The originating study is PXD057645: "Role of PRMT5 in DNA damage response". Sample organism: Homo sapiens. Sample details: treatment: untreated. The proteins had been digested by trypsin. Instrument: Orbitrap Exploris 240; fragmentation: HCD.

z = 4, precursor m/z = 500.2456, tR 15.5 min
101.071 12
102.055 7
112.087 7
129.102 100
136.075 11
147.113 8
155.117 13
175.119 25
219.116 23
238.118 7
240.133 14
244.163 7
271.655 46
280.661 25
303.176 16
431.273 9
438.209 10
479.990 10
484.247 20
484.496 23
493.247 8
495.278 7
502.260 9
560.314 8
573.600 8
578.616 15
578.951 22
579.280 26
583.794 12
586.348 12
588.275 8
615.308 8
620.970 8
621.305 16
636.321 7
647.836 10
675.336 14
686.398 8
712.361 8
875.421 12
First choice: M(+15.99)VQEAEKYKAEDEKQR
How sure: confident
PTMs: oxidation on M1
Precursor mass error: +0.4 ppm
Bonds covered: 10 of 15
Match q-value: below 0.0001
Taxon: Homo sapiens
Neutral mass: 1996.953 Da
Peak identities:
- 175.119: y1+
- 303.176: y2+
- 431.273: y3+
- 560.314: y4+
- 280.661: y4++
- 675.336: y5+
- 875.421: y7+
- 438.209: y7++
- 502.260: y8++
- 583.794: y9++
- 647.836: y10++
- 712.361: y11++
- 271.655: y4-H2O++
- 493.247: y8-H2O++
- 219.116: a2+
- 484.247: parent-CH4SO++++
- 101.071: Q immonium
- 102.055: E immonium
- 112.087: R-NH3 immonium
- 136.075: Y immonium
- 484.496: parent-CH4SO++++ isotope